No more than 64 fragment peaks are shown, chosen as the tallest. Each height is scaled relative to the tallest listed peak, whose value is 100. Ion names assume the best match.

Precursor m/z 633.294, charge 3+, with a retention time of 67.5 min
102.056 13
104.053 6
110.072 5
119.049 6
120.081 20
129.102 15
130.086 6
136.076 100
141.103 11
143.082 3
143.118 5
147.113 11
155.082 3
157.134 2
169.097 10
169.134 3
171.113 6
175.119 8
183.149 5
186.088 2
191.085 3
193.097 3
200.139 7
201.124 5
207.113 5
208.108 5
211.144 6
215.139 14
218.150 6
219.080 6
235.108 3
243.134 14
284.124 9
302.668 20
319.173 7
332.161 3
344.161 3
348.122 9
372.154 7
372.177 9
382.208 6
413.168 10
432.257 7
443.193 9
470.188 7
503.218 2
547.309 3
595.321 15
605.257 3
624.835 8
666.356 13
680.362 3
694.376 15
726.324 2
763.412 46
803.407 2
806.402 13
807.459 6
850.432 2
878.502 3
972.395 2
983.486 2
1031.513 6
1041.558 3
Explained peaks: 175.119 is y1, 319.173 is y3, 432.257 is y4, 595.321 is y5, 666.356 is y6, 763.412 is y7, 382.208 is y7(2+), 243.134 is b2, 372.177 is b3, 503.218 is b4, 972.395 is b9, 215.139 is a2, 141.103 is int. PA-CO, 143.118 is int. LG-CO, 155.082 is int. PG, 169.097 is int. PA, 171.113 is int. LG, 207.113 is int. AY-CO, 235.108 is int. AY, 284.124 is int. PGE, 332.161 is int. YPA, 413.168 is int. PGEE, 470.188 is int. PGEEG, 102.056 is E immonium, 104.053 is M immonium, 136.076 is Y immonium
Peptide call: LEEMPGEEGYPAYLGSR
Match confidence: firm
Competing matches: -
PTMs: none
Chemical formula: C83H124N20O29S
Theoretical neutral mass: 1896.8564 Da
Matched intensity: 58%
Measured neutral mass: 1896.860 Da

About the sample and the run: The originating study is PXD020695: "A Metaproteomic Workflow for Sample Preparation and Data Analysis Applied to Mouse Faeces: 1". The sample: organism: mouse gut metagenome; material: faeces. The peptides come from proteins digested with trypsin. Data were collected with HCD fragmentation on Q Exactive HF.